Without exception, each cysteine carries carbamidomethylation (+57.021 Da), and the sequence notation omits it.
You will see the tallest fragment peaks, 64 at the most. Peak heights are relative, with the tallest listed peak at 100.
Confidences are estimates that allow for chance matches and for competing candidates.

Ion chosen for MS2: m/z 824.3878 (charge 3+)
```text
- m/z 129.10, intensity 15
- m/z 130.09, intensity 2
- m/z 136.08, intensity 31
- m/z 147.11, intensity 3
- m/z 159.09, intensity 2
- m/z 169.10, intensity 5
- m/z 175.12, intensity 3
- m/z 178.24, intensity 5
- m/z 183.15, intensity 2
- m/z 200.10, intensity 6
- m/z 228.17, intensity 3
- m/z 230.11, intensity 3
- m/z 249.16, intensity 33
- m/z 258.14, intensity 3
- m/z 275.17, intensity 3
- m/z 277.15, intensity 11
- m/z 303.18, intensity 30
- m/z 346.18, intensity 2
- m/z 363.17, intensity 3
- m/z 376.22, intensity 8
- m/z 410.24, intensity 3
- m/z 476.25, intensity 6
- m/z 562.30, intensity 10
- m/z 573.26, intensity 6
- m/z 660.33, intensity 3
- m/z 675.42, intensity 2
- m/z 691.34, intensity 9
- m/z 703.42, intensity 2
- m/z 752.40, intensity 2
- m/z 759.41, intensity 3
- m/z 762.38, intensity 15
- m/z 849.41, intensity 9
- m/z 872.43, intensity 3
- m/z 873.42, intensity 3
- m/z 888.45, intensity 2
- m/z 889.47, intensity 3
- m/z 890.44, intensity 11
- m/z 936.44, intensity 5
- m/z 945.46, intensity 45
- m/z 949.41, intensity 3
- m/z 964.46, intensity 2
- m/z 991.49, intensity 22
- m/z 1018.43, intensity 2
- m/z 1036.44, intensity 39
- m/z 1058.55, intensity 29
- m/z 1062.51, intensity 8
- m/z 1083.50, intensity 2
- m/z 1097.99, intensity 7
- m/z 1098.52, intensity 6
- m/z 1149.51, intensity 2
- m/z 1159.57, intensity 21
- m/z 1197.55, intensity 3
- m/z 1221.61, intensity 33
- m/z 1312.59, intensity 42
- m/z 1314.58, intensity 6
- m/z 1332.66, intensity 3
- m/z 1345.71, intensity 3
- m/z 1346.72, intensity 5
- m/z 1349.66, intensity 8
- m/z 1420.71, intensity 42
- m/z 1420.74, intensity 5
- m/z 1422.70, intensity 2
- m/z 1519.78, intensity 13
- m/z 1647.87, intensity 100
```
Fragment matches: 147.11 y1+ +K | 275.17 y2+ +Q | 376.22 y3+ +T | 562.30 y4+ +W | 691.34 y5+ +E | 346.18 y5++ | 762.38 y6+ +A | 890.44 y7+ +Q | 991.49 y8+ +T | 1062.51 y9+ +A | 1159.57 y10+ +P | 1097.99 y19++ | 277.15 b2+ +YL | 849.41 b7+ | 936.44 b8+ +S | 1083.50 b9+ +F | 1197.55 b10+ +N | 1312.59 b11+ +D | 129.10 y1-H2O+ | 130.09 y1-NH3+ | 258.14 y2-NH3+ | 872.43 y7-H2O+ | 873.42 y7-NH3+ | 249.16 a2+ | 136.08 Imm-Y | 159.09 Imm-W
Shortlist:
#1 YLSVDRN[+0.9840]SFNDPATQAEWTQK - 0.95
Modifications: deamidation on N7; Chemical formula: C108H159N29O38; Explained intensity: 39%; Bond coverage: 15 of 20; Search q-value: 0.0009; Precursor neutral mass: 2470.142 Da; Stretches of unproven order: Y1-L2, S3-N7

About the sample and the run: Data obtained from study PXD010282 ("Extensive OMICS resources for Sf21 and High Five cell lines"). Species listed for the study: Spodoptera frugiperda and Trichoplusia ni. Conditions of this sample: strain: High Five; material: cells; extract: tryptic peptides, high pH reversed-phase prefractionated; method: MaxQuant Andromeda peak list, HCD FTMS. Protease: trypsin. Fragment m/z values are singly charged equivalents where a charge could be assigned, and as recorded otherwise.